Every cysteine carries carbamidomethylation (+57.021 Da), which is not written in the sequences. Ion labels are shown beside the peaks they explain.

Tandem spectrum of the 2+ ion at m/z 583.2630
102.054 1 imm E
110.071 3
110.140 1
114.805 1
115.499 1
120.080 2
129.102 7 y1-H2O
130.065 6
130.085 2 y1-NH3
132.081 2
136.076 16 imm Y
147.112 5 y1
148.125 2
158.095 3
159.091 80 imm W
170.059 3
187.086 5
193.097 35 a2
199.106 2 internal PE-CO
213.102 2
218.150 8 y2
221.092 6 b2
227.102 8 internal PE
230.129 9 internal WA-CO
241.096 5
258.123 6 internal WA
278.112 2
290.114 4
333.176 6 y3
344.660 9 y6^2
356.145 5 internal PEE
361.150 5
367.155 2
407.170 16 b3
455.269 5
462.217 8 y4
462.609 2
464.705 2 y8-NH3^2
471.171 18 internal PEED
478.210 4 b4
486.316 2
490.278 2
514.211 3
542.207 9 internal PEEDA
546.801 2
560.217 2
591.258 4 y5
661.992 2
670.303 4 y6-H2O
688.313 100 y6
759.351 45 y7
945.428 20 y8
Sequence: GYWAPEEDAK 99%
Calculated mass: 1164.5088 Da | Cleavages seen: 8 of 9 | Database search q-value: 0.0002 | Precursor neutral mass: 1164.511 Da

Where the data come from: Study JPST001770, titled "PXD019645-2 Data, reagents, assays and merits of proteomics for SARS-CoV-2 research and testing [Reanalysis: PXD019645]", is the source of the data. For digestion, trypsin was used. The instrument in this experiment was Orbitrap Fusion Lumos.